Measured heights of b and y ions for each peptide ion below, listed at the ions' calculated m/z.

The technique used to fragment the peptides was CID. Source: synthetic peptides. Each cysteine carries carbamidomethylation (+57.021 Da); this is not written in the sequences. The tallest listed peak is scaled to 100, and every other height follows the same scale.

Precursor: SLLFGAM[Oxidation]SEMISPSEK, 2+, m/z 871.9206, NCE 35
    276.155 [2] (y2)
    314.207 [9] (b3)
    363.187 [5] (y3)
    460.240 [47] (y4)
    461.276 [11] (b4)
    504.239 [1] (y9++)
    518.297 [2] (b5)
    547.272 [100] (y5)
    577.757 [1] (y10++)
    589.334 [4] (b6)
    613.276 [2] (y11++)
    641.786 [2] (y12++)
    660.356 [18] (y6)
    715.321 [62] (y13++)
    736.370 [10] (b7)
    771.863 [53] (y14++)
    791.397 [20] (y7)
    823.402 [5] (b8)
    828.405 [5] (y15++)
    920.439 [9] (y8)
    952.444 [9] (b9)
    1007.471 [22] (y9)
    1083.485 [15] (b10)
    1154.507 [20] (y10)
    1196.569 [64] (b11)
    1225.544 [13] (y11)
    1282.565 [45] (y12)
    1283.601 [53] (b12)
    1380.654 [1] (b13)
    1429.634 [16] (y13)
    1467.686 [1] (b14)
    1542.718 [1] (y14)
    1596.728 [3] (b15)

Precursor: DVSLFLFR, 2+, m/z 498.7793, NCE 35
    175.119 [2] (y1)
    215.103 [27] (b2)
    291.674 [1] (y4++)
    302.135 [8] (b3)
    322.187 [20] (y2)
    348.216 [1] (y5++)
    391.732 [5] (y6++)
    415.219 [11] (b4)
    435.271 [20] (y3)
    441.266 [1] (y7++)
    562.287 [12] (b5)
    582.340 [58] (y4)
    675.371 [12] (b6)
    695.424 [13] (y5)
    782.456 [100] (y6)
    822.440 [4] (b7)
    881.524 [1] (y7)

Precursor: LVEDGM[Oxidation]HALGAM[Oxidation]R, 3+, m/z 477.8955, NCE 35
    161.581 [1] (y2++)
    175.119 [1] (y1)
    197.099 [1] (y3++)
    213.160 [8] (b2)
    282.152 [1] (y5++)
    317.671 [1] (y6++)
    322.154 [1] (y2)
    342.202 [1] (b3)
    386.200 [1] (y7++)
    393.191 [1] (y3)
    399.676 [1] (b7++)
    435.195 [1] (b8++)
    450.213 [3] (y4)
    457.229 [3] (b4)
    459.718 [1] (y8++)
    488.229 [1] (y9++)
    491.737 [1] (b9++)
    514.251 [1] (b5)
    520.247 [1] (b10++)
    545.742 [6] (y10++)
    563.297 [1] (y5)
    610.263 [100] (y11++)
    629.284 [1] (b12++)
    634.334 [1] (y6)
    659.798 [8] (y12++)
    771.393 [1] (y7)
    798.345 [1] (b7)
    869.382 [1] (b8)
    918.428 [1] (y8)
    975.450 [1] (y9)
    982.466 [1] (b9)
    1039.488 [1] (b10)
    1110.525 [1] (b11)

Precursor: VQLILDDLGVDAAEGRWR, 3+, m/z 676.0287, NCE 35
    228.134 [7] (b2)
    287.664 [1] (y4++)
    341.218 [7] (b3)
    352.185 [1] (y5++)
    361.198 [1] (y2)
    423.222 [1] (y7++)
    454.302 [3] (b4)
    480.736 [1] (y8++)
    517.299 [1] (y3)
    530.270 [1] (y9++)
    558.781 [2] (y10++)
    567.386 [2] (b5)
    574.321 [1] (y4)
    615.323 [3] (y11++)
    682.413 [1] (b6)
    703.363 [1] (y5)
    730.350 [14] (y13++)
    774.401 [1] (y6)
    786.892 [34] (y14++)
    797.440 [1] (b7)
    833.444 [1] (b16++)
    843.434 [38] (y15++)
    845.438 [1] (y7)
    899.976 [100] (y16++)
    910.524 [1] (b8)
    926.484 [1] (b17++)
    960.465 [1] (y8)
    964.005 [1] (y17++)
    967.546 [1] (b9)
    1059.533 [1] (y9)
    1066.614 [1] (b10)
    1116.554 [1] (y10)
    1181.641 [1] (b11)
    1229.639 [1] (y11)
    1252.678 [1] (b12)
    1344.666 [1] (y12)
    1452.758 [1] (b14)

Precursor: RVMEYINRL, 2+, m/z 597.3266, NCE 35
    256.177 [1] (b2)
    258.169 [1] (y4++)
    288.203 [4] (y2)
    340.165 [1] (b5++)
    387.217 [6] (b3)
    402.246 [2] (y3)
    404.222 [1] (y6++)
    453.729 [1] (b7++)
    515.330 [5] (y4)
    516.260 [41] (b4)
    519.276 [3] (y8++)
    531.779 [100] (b8++)
    678.393 [35] (y5)
    679.323 [26] (b5)
    792.407 [27] (b6)
    807.436 [6] (y6)
    906.450 [15] (b7)
    938.476 [12] (y7)
    1037.545 [14] (y8)
    1062.551 [1] (b8)

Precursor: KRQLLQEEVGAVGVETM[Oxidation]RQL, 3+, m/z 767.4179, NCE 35
    260.160 [3] (y2)
    282.152 [3] (y4++)
    384.248 [4] (b6++)
    397.197 [7] (y6++)
    413.262 [8] (b3)
    416.262 [7] (y3)
    448.769 [1] (b7++)
    475.242 [2] (y8++)
    513.291 [12] (b8++)
    524.776 [9] (y9++)
    526.346 [4] (b4)
    560.295 [1] (y10++)
    563.297 [27] (y4)
    588.806 [9] (y11++)
    626.854 [29] (b11++)
    638.340 [17] (y12++)
    639.430 [12] (b5)
    664.345 [25] (y5)
    676.388 [100] (b12++)
    754.433 [73] (b14++)
    793.387 [26] (y6)
    818.954 [14] (b15++)
    831.412 [13] (y15++)
    869.478 [13] (b16++)
    887.954 [7] (y16++)
    892.456 [15] (y7)
    896.531 [2] (b7)
    942.996 [9] (b17++)
    944.496 [8] (y17++)
    949.477 [68] (y8)
    1008.525 [3] (y18++)
    1021.047 [20] (b18++)
    1025.574 [4] (b8)
    1048.546 [25] (y9)
    1085.076 [1] (b19++)
    1086.576 [53] (y19++)
    1119.583 [8] (y10)
    1124.642 [4] (b9)
    1176.604 [16] (y11)
    1181.664 [3] (b10)
    1252.701 [2] (b11)
    1275.673 [8] (y12)
    1351.769 [3] (b12)
    1404.715 [4] (y13)